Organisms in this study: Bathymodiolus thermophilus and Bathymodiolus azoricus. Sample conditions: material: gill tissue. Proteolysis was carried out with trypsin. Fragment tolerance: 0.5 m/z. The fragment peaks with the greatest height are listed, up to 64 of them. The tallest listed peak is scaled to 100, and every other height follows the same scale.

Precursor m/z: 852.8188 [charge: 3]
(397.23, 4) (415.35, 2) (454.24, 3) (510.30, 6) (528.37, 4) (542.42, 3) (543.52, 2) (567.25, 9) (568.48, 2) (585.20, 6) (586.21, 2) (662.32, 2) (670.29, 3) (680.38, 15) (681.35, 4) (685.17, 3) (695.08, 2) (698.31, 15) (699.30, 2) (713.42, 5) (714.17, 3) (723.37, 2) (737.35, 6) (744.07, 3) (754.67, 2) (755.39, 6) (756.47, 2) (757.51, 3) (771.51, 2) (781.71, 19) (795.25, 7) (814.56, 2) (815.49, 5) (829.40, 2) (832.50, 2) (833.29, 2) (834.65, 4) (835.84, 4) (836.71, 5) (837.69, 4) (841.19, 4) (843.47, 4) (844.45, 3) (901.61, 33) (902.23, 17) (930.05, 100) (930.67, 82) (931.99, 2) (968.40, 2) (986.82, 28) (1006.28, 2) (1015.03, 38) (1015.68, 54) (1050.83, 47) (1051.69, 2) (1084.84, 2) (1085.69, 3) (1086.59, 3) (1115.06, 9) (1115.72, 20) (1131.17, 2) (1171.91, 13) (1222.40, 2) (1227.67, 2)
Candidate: ITIEAGIGVNYGGLIGVTASKPINAK 99%
Calculated mass: 2555.4323 Da
Precursor mass error: +0.9 ppm
Matched intensity: 56%
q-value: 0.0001
Precursor neutral mass: 2555.435 Da
Fragment annotation:
b5-H2O 510.30
b5 528.37
y5 542.42
b6-H2O 567.25
b6 585.20
b6 isotope 586.21
b7 698.31
b7 isotope 699.30
y15^2+ 713.42
b8-H2O 737.35
b8 755.39
b8 isotope 756.47
y7 757.51
y24^3+ 781.71
b17^2+ 814.56
y18^2+ 901.61
y19^2+ 930.05
b10 968.40
y20^2+ 986.82
y21^2+ 1015.03
y22^2+ 1050.83
y11 1085.69
y11 isotope 1086.59
y23^2+ 1115.06
y24^2+ 1171.91